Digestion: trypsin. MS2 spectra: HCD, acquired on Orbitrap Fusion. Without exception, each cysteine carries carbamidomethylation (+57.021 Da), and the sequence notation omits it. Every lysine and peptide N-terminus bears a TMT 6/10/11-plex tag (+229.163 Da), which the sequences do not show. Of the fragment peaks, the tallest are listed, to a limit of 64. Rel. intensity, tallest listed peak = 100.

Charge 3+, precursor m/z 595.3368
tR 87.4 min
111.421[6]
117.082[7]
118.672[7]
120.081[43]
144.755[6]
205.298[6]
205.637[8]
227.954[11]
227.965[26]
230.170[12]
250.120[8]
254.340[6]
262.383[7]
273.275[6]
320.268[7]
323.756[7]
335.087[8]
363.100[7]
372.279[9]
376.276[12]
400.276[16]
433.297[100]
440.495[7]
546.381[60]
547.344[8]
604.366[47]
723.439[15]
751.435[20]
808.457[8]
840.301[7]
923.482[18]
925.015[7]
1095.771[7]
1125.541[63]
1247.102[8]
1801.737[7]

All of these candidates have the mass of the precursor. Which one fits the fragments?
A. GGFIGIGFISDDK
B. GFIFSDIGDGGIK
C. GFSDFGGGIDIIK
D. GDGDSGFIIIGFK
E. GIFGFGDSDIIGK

(E)

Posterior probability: 99%
Peaks accounted for:
mz,ion
120.08,immonium F
230.17,intact tag
372.28,a_2
376.28,y_1
400.28,b_2
433.30,y_2
546.38,y_3
547.34,b_3
604.37,b_4
723.44,a_5
751.44,b_5
808.46,b_6
923.48,b_7
1125.54,b_9